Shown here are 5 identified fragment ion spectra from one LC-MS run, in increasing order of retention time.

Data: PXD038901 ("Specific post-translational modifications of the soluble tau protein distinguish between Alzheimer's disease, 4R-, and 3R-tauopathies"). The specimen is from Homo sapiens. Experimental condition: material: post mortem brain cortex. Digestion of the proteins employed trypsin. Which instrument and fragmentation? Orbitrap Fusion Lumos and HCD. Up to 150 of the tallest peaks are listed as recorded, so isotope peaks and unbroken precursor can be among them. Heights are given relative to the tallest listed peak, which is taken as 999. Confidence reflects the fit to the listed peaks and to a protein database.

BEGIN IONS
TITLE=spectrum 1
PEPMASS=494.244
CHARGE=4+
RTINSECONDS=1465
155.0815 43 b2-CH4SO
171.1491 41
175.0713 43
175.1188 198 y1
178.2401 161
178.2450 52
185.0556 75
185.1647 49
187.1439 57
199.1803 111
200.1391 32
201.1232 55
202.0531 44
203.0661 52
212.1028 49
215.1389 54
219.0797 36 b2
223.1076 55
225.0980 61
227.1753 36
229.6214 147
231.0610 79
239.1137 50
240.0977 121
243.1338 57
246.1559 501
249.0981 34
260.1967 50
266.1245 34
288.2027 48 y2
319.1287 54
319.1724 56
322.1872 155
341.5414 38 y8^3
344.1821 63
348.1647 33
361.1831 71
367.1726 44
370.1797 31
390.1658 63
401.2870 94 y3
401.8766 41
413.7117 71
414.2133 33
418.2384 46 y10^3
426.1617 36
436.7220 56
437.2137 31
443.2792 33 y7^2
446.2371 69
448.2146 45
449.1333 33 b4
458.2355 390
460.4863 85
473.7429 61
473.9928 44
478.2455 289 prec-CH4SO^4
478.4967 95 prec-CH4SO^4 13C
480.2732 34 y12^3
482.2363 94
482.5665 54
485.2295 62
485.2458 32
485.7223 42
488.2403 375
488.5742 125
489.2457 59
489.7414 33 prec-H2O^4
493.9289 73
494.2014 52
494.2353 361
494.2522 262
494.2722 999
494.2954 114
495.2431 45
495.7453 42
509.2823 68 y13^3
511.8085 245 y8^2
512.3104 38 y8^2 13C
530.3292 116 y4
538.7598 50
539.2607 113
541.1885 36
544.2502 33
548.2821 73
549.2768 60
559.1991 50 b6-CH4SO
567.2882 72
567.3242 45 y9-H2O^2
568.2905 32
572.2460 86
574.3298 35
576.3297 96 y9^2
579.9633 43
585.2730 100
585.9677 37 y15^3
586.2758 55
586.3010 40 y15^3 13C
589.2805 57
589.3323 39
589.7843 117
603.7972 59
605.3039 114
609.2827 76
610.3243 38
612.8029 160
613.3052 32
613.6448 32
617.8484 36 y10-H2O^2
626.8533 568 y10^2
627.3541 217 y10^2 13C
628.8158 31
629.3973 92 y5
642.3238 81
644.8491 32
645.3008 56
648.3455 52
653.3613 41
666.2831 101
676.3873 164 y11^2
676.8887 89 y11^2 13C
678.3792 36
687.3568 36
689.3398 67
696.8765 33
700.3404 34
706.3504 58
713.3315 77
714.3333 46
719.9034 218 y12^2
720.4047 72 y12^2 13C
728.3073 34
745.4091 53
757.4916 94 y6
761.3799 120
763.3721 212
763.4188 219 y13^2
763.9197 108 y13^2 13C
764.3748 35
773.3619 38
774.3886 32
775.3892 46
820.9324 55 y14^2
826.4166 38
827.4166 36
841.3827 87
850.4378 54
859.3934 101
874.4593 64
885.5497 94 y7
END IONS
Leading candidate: AM(+15.99)DDSSVTEHQKVELLR
Assignment confidence: 99%
Not ruled out: n/a
Formula: C81H136N24O31S
Theoretical neutral mass: 1972.9524 Da
Taxon: Homo sapiens
Residues the ladder does not order: A1-M2
Another precursor seems to contribute: QQEGFKGTFPDAR/3 at m/z 494.24, with y2 246.1559, y3 361.1831, y4 458.2355, y5 605.3039, y6 706.3504, y7 763.3721

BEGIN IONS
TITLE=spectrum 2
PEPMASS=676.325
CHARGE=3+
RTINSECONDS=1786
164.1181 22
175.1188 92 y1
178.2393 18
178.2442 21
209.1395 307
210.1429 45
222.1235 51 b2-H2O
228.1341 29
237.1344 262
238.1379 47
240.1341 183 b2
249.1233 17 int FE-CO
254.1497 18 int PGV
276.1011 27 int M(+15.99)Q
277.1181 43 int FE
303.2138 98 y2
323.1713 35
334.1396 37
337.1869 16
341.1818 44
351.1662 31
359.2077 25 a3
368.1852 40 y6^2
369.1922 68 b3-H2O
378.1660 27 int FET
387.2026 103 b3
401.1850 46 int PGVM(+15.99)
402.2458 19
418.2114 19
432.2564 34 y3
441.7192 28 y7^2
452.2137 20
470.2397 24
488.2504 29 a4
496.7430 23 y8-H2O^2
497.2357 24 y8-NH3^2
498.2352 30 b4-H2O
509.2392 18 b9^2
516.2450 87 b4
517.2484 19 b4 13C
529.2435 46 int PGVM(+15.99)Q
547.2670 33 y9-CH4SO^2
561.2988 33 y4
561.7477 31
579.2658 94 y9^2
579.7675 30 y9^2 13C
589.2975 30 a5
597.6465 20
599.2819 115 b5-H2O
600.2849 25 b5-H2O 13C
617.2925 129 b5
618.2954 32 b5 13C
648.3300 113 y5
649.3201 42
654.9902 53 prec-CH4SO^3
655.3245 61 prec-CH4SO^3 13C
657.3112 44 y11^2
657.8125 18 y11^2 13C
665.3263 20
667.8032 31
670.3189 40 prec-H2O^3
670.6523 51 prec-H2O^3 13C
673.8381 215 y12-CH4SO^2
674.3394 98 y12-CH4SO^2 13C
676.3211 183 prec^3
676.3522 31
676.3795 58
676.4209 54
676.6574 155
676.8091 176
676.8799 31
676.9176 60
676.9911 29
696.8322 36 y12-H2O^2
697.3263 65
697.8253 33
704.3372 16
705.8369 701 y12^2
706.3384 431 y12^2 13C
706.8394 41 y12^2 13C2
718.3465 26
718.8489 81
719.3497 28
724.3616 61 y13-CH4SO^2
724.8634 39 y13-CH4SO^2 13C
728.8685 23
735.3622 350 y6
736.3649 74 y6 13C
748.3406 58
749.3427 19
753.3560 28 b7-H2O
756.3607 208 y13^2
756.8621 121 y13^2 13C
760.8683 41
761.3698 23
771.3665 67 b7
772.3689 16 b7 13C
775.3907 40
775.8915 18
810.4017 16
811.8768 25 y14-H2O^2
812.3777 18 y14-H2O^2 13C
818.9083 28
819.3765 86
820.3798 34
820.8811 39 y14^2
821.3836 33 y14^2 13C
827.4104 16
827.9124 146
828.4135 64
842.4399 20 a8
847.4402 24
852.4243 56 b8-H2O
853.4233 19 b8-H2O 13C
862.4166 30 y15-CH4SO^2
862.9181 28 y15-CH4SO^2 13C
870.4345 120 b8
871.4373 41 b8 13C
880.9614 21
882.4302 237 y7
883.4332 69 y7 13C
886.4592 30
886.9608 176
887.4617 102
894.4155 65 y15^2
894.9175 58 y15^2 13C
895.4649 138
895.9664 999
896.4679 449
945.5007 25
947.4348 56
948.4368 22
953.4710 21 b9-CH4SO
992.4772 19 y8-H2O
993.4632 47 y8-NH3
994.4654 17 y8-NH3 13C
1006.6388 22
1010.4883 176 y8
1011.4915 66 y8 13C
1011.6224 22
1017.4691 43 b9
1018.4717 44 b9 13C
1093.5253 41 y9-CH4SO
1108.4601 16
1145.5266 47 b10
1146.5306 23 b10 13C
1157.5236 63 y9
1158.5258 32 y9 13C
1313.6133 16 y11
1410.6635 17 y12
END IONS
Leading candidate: (-17.03)-QKFETPGVM(+15.99)QFSSEEKR
Assignment confidence: 99%
Not ruled out: n/a
Formula: C88H135N23O30S
Theoretical neutral mass: 2025.9466 Da
Taxon: Homo sapiens
Residues the ladder does not order: Q1-K2

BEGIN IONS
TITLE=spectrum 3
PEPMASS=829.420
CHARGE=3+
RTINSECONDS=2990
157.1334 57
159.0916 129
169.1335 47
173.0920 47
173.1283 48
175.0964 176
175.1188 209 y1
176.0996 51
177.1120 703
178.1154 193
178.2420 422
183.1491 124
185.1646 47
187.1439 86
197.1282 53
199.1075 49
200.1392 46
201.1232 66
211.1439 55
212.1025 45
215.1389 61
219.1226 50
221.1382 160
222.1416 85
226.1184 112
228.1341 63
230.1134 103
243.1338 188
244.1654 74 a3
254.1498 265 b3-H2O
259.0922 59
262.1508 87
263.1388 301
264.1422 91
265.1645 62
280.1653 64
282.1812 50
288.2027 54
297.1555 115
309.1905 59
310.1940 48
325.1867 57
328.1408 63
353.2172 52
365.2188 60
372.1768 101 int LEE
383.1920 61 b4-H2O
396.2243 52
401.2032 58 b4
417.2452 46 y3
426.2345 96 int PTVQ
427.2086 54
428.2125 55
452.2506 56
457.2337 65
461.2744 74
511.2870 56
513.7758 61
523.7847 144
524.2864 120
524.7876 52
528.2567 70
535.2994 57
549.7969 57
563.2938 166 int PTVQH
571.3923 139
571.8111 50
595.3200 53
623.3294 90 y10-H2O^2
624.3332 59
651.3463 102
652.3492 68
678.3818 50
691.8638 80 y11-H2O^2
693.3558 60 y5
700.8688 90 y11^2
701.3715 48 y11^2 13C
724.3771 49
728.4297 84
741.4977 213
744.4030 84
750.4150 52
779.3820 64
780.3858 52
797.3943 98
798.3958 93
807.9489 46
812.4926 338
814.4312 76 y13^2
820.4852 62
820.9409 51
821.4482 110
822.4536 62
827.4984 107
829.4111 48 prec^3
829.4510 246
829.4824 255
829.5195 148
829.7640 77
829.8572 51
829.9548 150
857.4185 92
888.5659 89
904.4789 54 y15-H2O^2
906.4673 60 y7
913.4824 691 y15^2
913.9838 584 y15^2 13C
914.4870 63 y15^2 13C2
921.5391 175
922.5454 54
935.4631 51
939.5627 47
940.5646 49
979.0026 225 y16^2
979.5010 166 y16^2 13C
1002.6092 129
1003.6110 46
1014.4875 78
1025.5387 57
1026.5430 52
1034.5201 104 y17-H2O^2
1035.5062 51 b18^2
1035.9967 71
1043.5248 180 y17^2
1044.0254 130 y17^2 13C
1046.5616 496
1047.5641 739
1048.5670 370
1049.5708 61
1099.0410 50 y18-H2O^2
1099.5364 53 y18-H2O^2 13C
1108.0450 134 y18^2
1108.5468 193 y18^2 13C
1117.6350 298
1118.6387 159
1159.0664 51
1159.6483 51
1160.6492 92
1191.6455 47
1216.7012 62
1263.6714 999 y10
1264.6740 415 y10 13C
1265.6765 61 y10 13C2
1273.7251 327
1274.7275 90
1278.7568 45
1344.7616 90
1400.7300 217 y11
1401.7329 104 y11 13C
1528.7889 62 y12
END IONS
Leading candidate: GTLEEMPTVQHPFLNVFELER
Assignment confidence: 99%
Not ruled out: n/a
Formula: C112H172N28O34S
Theoretical neutral mass: 2485.2311 Da
Taxon: Homo sapiens
Residues the ladder does not order: G1-L3, P7-T8, P12-L14, N15-V16, F17-E18, L19-E20
Another precursor seems to contribute: TGVKGLTAVSNNAGVDNFGLGLLLR/3 at m/z 829.46, with y2 288.2027, y5 571.3923, b8 728.4297, y7 741.4977, b9 827.4984, y8 888.5659, y9 1002.6092, y10 1117.6350, y11 1216.7012, y12 1273.7251, y13 1344.7616

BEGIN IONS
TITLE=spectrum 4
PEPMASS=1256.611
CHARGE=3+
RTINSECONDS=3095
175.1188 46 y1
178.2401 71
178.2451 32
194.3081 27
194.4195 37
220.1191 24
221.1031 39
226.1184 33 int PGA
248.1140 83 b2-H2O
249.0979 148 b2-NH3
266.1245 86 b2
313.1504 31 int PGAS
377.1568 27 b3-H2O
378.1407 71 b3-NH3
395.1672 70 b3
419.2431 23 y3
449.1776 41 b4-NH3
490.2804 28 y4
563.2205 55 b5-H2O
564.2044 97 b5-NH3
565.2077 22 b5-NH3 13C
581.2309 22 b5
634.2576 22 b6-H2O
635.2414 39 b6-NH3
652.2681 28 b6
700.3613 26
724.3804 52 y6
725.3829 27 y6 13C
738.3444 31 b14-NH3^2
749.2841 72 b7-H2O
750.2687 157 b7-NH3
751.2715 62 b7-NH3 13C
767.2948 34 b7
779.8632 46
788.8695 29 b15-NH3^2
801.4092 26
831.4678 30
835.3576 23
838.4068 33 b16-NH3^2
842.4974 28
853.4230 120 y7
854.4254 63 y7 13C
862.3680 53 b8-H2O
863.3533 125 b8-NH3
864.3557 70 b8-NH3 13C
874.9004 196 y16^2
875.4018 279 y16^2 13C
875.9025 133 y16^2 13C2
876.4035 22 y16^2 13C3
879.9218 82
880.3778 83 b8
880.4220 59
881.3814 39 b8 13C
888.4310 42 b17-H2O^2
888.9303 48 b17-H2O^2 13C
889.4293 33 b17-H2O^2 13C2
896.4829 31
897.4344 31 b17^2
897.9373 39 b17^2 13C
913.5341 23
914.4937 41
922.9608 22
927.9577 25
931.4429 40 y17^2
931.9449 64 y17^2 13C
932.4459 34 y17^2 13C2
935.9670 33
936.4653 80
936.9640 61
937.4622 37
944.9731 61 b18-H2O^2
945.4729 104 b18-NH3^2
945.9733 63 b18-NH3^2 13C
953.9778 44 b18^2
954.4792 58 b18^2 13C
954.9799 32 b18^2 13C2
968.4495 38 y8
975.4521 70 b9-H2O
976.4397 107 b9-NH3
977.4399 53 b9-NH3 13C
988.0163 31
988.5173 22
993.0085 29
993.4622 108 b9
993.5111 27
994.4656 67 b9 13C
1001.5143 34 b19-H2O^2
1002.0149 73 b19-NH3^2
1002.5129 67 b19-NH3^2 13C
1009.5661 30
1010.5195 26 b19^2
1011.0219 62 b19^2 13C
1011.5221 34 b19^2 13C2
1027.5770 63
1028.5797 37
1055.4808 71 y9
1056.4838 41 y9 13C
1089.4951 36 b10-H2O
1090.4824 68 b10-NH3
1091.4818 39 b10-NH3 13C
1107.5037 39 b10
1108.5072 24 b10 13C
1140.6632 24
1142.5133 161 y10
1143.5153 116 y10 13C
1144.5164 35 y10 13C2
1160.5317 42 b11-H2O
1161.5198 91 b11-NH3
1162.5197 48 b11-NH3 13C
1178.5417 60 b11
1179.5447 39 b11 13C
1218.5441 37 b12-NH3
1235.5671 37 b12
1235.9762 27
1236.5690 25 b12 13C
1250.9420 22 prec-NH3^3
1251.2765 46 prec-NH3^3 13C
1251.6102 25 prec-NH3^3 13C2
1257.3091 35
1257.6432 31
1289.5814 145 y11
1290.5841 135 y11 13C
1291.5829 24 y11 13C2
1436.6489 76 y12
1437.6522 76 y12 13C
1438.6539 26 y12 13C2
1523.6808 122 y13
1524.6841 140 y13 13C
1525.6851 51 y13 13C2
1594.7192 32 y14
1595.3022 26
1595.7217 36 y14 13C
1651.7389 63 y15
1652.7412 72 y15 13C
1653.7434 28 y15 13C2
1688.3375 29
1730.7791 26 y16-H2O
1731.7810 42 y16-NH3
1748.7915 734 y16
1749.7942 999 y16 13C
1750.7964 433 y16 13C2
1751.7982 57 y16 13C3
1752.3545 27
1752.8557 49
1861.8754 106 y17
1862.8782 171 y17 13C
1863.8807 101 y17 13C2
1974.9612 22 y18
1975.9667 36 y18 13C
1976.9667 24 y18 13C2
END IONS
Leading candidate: QHEADADLINAGKETVTILPGASFFSSDESFAMIR
Assignment confidence: 99%
Not ruled out: n/a
Formula: C165H255N43O56S
Theoretical neutral mass: 3766.8149 Da
Taxon: Homo sapiens
Residues the ladder does not order: Q1-H2, A4-D5, K13-T17, S30-F31, M33-I34

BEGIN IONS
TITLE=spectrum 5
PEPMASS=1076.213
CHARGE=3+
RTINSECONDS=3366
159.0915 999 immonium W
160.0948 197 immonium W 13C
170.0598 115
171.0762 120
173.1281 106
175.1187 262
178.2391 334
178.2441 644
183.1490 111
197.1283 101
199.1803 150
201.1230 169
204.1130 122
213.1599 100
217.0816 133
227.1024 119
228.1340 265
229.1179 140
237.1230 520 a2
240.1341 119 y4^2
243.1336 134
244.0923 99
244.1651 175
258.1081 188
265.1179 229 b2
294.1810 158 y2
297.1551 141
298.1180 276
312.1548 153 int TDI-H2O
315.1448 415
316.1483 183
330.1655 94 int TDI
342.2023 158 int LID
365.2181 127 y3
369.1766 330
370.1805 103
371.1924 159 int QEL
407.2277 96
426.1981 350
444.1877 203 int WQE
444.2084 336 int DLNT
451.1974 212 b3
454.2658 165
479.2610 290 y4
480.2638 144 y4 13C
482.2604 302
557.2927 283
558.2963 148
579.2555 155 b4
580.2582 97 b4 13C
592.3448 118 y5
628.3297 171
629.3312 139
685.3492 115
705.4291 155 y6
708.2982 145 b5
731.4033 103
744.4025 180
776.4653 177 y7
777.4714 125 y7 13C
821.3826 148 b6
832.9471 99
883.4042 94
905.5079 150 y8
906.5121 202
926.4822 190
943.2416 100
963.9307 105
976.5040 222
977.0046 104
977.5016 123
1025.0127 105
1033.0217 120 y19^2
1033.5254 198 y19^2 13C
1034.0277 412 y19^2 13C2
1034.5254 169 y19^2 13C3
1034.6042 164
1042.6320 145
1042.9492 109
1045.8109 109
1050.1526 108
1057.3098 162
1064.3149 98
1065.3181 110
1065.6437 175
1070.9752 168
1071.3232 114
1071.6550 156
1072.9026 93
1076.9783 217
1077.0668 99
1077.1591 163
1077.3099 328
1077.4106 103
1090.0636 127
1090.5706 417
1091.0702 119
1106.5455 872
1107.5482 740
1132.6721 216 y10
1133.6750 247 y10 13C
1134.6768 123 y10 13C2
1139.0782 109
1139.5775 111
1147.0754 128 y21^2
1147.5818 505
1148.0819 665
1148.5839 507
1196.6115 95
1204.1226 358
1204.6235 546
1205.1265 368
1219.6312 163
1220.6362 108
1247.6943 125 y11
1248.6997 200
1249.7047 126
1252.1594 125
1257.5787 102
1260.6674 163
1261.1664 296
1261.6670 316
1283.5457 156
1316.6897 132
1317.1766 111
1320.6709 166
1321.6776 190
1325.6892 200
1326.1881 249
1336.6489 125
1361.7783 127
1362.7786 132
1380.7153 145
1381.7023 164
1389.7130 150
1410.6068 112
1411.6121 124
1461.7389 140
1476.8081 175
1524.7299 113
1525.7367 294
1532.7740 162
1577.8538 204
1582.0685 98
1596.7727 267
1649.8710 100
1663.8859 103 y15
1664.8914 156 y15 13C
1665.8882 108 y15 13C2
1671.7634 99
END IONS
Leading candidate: TYWQELIDLNTGESTDIDVKEALINAFK
Assignment confidence: 99%
Not ruled out: n/a
Formula: C145H224N34O49
Theoretical neutral mass: 3225.6081 Da
Taxon: Homo sapiens
Residues the ladder does not order: T1-Y2, D8-L9, N10-E13, S14-I17, V19-K20, F27-K28